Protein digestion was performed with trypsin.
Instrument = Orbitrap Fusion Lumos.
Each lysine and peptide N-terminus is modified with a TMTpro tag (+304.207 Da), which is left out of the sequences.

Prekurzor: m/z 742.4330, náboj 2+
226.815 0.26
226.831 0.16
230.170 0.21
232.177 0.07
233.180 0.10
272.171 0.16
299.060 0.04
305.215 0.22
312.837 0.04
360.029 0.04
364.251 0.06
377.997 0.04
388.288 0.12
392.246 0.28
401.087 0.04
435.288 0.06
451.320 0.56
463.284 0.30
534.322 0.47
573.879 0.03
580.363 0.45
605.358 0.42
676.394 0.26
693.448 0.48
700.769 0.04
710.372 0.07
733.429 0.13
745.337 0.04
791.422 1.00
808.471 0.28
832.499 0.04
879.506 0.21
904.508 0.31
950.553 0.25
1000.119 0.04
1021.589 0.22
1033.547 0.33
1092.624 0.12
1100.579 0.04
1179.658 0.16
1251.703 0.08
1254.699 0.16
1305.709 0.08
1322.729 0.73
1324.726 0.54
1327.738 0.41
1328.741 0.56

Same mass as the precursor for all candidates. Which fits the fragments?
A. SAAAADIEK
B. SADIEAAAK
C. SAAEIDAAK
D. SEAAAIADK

A = SAAAADIEK.

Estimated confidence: 99%
Explained peaks: y1 at 451.320; y2 at 580.363; y3 at 693.448; y4 at 808.471; y5 at 879.506; y6 at 950.553; y7 at 1021.589; y8 at 1092.624; b1 at 392.246; b2 at 463.284; b3 at 534.322; b4 at 605.358; b5 at 676.394; b6 at 791.422; b7 at 904.508; b8 at 1033.547; a1 at 364.251; a2 at 435.288; p-18^2 at 733.429; cleaved tag at 305.215